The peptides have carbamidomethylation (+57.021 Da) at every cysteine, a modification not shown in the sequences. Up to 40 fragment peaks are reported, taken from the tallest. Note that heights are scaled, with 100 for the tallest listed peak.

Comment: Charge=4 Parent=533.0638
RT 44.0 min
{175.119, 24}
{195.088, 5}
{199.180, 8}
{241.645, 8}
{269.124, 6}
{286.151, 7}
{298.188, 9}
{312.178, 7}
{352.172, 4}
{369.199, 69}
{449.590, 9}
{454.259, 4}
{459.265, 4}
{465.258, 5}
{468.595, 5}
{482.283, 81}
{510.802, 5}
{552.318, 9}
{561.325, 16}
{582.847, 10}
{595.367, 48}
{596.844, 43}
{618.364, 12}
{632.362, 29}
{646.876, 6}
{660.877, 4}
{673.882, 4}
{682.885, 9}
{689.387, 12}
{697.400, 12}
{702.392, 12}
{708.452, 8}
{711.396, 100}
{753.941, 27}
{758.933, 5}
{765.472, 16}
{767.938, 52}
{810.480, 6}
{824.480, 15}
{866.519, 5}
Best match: ERPTRPAVLTAATGLLLGHR (99%)
PTMs: none
Calculated mass: 2128.2229 Da
Protein's organism: Myxococcus xanthus
Stretches of unproven order: E1-R2, P3-V8
Ions assigned: 711.396 b14 2+, 482.283 y4, 369.199 y3, 767.938 b15 2+, 595.367 y5, 596.844 b11 2+, 632.362 b12 2+, 175.119 y1, 561.325 b10 2+, 765.472 y7, 824.480 b16 2+, 702.392 b14-H2O 2+, 298.188 y5 2+, 682.885 b13 2+, 552.318 b10-H2O 2+, 241.645 y4 2+, 708.452 y6, 312.178 y2, 286.151 b2, 269.124 b2-NH3, 866.519 y8, 465.258 y4-NH3, 510.802 b9 2+, 195.088 int. GH, 758.933 b15-H2O 2+, 352.172 y3-NH3, 454.259 b8 2+, 673.882 b13-H2O 2+

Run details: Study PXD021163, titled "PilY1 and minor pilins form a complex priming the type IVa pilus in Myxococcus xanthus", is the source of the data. Species sampled: Myxococcus xanthus DK 1622. Conditions of this sample: strain: DK1622 derivative. The digestion used trypsin. MS/MS acquired on Q Exactive.